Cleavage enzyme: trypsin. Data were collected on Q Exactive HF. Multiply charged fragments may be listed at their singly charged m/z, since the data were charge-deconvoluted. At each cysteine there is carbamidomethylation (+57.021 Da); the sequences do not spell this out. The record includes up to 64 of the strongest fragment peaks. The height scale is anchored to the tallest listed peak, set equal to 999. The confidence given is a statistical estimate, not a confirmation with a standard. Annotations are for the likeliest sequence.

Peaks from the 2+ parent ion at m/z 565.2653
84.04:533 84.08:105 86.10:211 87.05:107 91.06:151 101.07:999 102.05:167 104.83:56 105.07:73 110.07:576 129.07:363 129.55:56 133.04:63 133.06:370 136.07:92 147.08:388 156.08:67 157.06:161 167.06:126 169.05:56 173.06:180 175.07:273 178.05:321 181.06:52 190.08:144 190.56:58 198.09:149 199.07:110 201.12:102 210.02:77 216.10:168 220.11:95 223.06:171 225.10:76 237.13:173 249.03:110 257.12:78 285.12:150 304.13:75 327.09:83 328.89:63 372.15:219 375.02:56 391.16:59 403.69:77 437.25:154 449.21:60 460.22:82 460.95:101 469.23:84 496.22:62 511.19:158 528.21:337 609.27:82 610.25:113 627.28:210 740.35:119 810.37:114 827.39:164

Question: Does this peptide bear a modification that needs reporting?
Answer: No.

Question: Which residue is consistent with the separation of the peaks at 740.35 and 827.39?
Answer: Gap 87.04: serine (S), residue mass 87.03.

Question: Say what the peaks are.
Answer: y1 +N at 133.06, y2 +G at 190.08, y3 +N at 304.13, y4 +S at 391.16, y5 +H at 528.21, y6 +V at 627.28, y7 +I at 740.35, y8 +S at 827.39, b2 +SS at 175.07, y2-NH3 at 173.06, y5-NH3 at 511.19, y6-H2O at 609.27, y6-NH3 at 610.25, y8-NH3 at 810.37, y9-H2O++ at 469.23, b2-H2O at 157.06, b3-H2O at 285.12, b4-H2O at 372.15, a2 at 147.08, SQ-H2O internal at 198.09, SI internal at 201.12, SQ internal at 216.10, HS internal at 225.10, VH internal at 237.13, SIVH internal at 437.25, imm Q-NH3 at 84.04, imm L/I at 86.10, imm N at 87.05, imm Q at 101.07, imm H at 110.07

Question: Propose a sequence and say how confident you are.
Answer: SSQSIVHSNGN
Estimated confidence: 85%
Other possibilities: SSQSLVHSNGN (confidence 15%)